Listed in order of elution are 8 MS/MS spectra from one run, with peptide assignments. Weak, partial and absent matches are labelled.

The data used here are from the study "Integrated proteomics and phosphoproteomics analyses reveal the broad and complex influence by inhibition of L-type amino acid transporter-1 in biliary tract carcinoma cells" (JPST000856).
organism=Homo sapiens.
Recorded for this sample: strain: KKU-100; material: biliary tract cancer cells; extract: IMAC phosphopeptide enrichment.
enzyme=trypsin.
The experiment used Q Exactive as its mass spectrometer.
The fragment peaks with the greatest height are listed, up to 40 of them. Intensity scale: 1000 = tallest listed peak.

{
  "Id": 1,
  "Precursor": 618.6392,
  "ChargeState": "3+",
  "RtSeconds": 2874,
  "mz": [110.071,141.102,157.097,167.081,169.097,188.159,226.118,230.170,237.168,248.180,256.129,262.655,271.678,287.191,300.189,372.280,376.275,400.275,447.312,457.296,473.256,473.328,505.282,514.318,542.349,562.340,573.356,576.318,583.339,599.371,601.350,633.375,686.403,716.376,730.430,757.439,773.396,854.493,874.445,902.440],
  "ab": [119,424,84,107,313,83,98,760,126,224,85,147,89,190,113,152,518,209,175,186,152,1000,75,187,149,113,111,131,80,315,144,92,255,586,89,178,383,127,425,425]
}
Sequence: [TMT6plex]-GLGGSDGEPASGS[Phospho]PK[TMT6plex]
Confidence: 0.99
Molecular formula: C69[13C]8H127N18[15N]2O30P; Precursor error: -0.9 ppm; Species: Homo sapiens; Residues whose order the peaks leave open: P9-S13
Peak assignments: 376.28 y1 +K[TMT6plex], 473.33 y2 +P, 237.17 y2 2+, 287.19 b1 +[TMT6plex]-G, 400.28 b2 +L, 457.30 b3 +G, 514.32 b4 +G, 601.35 b5 +S, 716.38 b6 +D, 773.40 b7 +G, 902.44 b8 +E, 542.35 y3-H3PO4, 271.68 y3-H3PO4 2+, 599.37 y4-H3PO4, 300.19 y4-H3PO4 2+, 686.40 y5-H3PO4, 757.44 y6-H3PO4, 854.49 y7-H3PO4, 583.34 b5-H2O, 372.28 a2, 573.36 a5, 874.45 a8, 141.10 internal PA-CO, 169.10 internal PA, 256.13 internal PAS, 230.17 cleaved tag

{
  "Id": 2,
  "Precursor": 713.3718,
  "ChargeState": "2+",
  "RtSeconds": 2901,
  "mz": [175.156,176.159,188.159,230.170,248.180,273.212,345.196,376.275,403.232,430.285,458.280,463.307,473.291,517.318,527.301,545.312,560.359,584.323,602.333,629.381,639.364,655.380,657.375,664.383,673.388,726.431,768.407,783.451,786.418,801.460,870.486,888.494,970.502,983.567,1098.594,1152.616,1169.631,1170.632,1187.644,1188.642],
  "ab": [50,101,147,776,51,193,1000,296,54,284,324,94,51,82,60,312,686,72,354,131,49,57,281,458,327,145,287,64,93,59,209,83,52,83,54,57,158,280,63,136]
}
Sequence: [TMT6plex]-DISGPS[Phospho]PSK[TMT6plex]
Confidence: 0.99
Molecular formula: C53[13C]8H103N12[15N]2O22P; Precursor error: -1.9 ppm; Species: Homo sapiens; Residues whose order the peaks leave open: P5-S6
Peak assignments: 376.28 y1 +K[TMT6plex], 463.31 y2 +S, 560.36 y3 +P, 345.20 b1 +[TMT6plex]-D, 458.28 b2 +I, 545.31 b3 +S, 602.33 b4 +G, 629.38 y4-H3PO4, 726.43 y5-H3PO4, 783.45 y6-H3PO4, 870.49 y7-H3PO4, 983.57 y8-H3PO4, 527.30 b3-H2O, 584.32 b4-H2O, 768.41 b6-H3PO4, 430.29 a2, 517.32 a3, 664.38 precursor-H3PO4 2+, 230.17 cleaved tag

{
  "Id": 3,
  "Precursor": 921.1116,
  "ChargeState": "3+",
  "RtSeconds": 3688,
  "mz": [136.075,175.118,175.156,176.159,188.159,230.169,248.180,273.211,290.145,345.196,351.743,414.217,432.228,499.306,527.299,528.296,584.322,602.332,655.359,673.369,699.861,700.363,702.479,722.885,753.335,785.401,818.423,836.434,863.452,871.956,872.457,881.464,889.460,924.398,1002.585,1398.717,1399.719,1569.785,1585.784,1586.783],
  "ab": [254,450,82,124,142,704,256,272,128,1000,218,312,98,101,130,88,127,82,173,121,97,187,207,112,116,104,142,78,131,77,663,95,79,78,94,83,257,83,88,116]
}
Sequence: [TMT6plex]-DS[Phospho]LGAYASQDANEQGQDLGK[TMT6plex]R
Confidence: 0.90
Lower-ranked matches: [TMT6plex]-DSLGAYAS[Phospho]QDANEQGQDLGK[TMT6plex]R (prob. 0.05)
The fragments leave the site open.
Molecular formula: C106[13C]8H184N31[15N]2O44P; Precursor error: +0.3 ppm; Species: Homo sapiens; Residues whose order the peaks leave open: S2-A5, Y6-D10, A11-Q14, G15-D17, L18-K20
Peak assignments (best match): 175.12 y1 +R, 702.48 y4 +LGK[TMT6plex], 351.74 y4 2+, 1002.59 y7 +GQD, 722.89 y11 2+, 345.20 b1 +[TMT6plex]-D, 753.34 b5, 414.22 b2-H3PO4, 527.30 b3-H3PO4, 584.32 b4-H3PO4, 655.36 b5-H3PO4, 818.42 b6-H3PO4, 889.46 b7-H3PO4, 136.08 Imm-Y, 230.17 cleaved tag

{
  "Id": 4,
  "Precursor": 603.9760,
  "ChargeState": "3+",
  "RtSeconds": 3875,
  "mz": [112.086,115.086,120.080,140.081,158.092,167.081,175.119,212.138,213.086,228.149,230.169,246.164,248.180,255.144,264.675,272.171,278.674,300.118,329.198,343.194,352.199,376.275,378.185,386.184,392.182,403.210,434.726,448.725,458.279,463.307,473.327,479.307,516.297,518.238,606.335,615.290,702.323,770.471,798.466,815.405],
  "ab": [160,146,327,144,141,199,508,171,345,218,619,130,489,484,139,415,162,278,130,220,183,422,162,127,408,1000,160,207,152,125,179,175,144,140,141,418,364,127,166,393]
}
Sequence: [TMT6plex]-RS[Phospho]TELVLSPDMPR
Confidence: 0.80
Lower-ranked matches: [TMT6plex]-RST[Phospho]ELVLSPDMPR (prob. 0.15)
The fragments leave the site open.
Species: Homo sapiens
Peak assignments (best match): 175.12 y1 +R, 272.17 y2 +P, 403.21 y3 +M, 518.24 y4 +D, 615.29 y5 +P, 702.32 y6 +S, 815.41 y7 +L, 392.18 b4 2+, 448.73 b5 2+ +L, 158.09 y1-NH3, 255.14 y2-NH3, 386.18 y3-NH3, 228.15 b2-H3PO4 2+, 278.67 b3-H3PO4 2+, 343.19 b4-H3PO4 2+, 798.47 b5-H3PO4, 213.09 internal PD, 300.12 internal SPD, 112.09 Imm-R-NH3, 230.17 cleaved tag

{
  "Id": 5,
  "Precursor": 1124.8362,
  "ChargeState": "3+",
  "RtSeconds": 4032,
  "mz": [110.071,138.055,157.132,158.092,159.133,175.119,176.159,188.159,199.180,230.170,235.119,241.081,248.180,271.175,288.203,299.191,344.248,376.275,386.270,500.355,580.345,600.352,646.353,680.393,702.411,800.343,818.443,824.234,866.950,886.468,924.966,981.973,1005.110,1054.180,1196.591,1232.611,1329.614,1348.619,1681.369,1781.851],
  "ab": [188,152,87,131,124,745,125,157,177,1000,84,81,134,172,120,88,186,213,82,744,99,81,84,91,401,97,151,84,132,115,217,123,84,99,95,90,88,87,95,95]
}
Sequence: [TMT6plex]-RMENLK[TMT6plex]EEEDDDS[Phospho]STAS[Phospho]DSDVLIR
Confidence: 0.35
Lower-ranked matches: [TMT6plex]-RMENLK[TMT6plex]EEEDDDSS[Phospho]TAS[Phospho]DSDVLIR (prob. 0.20); [TMT6plex]-RMENLK[TMT6plex]EEEDDDSST[Phospho]AS[Phospho]DSDVLIR (prob. 0.15); [TMT6plex]-RMENLK[TMT6plex]EEEDDDS[Phospho]S[Phospho]TASDSDVLIR (prob. 0.05); something else (prob. 0.25)
The fragments leave the site open.
Peak assignments (best match): 175.12 y1 +R, 288.20 y2 +I, 500.36 y4 +VL, 702.41 y6 +SD, 386.27 b1 +[TMT6plex]-R, 646.35 b3 +ME, 680.39 b7 2+, 866.95 b10 2+ +EED, 981.97 b12 2+ +DD, 158.09 y1-NH3, 271.18 y2-NH3, 299.19 y5-H2O 2+, 886.47 y8-H3PO4, 230.17 cleaved tag

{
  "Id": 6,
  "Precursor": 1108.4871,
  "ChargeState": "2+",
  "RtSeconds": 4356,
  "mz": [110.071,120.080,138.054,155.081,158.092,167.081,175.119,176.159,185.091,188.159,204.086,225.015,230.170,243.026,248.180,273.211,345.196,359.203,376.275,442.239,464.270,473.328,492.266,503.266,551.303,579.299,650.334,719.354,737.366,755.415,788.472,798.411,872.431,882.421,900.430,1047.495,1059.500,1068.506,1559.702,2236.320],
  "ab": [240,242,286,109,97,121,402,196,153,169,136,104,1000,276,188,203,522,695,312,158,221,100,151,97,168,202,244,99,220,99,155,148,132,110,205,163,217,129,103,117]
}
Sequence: [TMT6plex]-DFSASYFSGEQEVT[Phospho]PSR
Confidence: 0.98
Molecular formula: C91[13C]4H140N22[15N]O36P; Precursor error: -3.5 ppm; Species: Homo sapiens; Residues whose order the peaks leave open: S8-T14, P15-S16
Peak assignments: 175.12 y1 +R, 359.20 y3 +PS, 345.20 b1 +[TMT6plex]-D, 492.27 b2 +F, 579.30 b3 +S, 650.33 b4 +A, 737.37 b5 +S, 900.43 b6 +Y, 1047.50 b7 +F, 158.09 y1-NH3, 442.24 y4-H3PO4, 798.41 y7-H3PO4, 719.35 b5-H2O, 882.42 b6-H2O, 464.27 a2, 551.30 a3, 872.43 a6, 1059.50 precursor-H3PO4 2+, 167.08 internal PS-H2O, 185.09 internal PS, 120.08 Imm-F, 230.17 cleaved tag

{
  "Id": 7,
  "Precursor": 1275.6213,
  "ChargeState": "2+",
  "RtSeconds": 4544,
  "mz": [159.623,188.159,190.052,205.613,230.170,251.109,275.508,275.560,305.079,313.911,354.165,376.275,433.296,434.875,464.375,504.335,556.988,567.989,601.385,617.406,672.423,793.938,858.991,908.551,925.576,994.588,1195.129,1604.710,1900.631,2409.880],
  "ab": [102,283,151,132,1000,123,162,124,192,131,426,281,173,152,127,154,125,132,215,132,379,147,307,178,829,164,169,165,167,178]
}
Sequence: [Acetyl]-M[Oxidation]DLFGDLPEPERS[Phospho]PRPAAGK[TMT6plex]
Confidence: 0.90
Molecular formula: C105[13C]4H174N28[15N]O37PS; Precursor error: +3.6 ppm; Species: Homo sapiens; Residues whose order the peaks leave open: L3-S13, P14-R15, P16-A17
Peak assignments: 376.28 y1 +K[TMT6plex], 433.30 y2 +G, 504.34 y3 +A, 672.42 y5 +PA, 925.58 y7 +PR, 190.05 b1 +[Acetyl]-M[Oxidation], 305.08 b2 +D, 908.55 y7-NH3, 994.59 y8-H3PO4, 354.17 b3-CH4SO, 230.17 cleaved tag

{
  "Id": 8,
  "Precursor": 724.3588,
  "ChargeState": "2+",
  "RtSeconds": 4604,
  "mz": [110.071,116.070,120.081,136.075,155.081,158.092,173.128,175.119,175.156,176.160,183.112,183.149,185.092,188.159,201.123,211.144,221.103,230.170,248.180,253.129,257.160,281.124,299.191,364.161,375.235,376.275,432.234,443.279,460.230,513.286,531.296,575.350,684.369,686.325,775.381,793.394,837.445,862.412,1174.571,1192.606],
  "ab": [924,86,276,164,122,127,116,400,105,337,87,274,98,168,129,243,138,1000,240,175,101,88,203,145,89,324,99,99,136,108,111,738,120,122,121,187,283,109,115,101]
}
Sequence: [TMT6plex]-S[Phospho]VDFDSLTVR
Confidence: 0.99
Molecular formula: C57[13C]4H100N14[15N]O23P; Precursor error: +5.0 ppm; Species: Homo sapiens; Residues whose order the peaks leave open: S1-D3, F4-D5, S6-L7, T8-V9
Peak assignments: 175.12 y1 +R, 375.24 y3 +TV, 575.35 y5 +SL, 837.45 y7 +FD, 158.09 y1-NH3, 257.16 y2-NH3, 513.29 b3-H3PO4, 775.38 b5-H3PO4, 862.41 b6-H3PO4, 120.08 Imm-F, 230.17 cleaved tag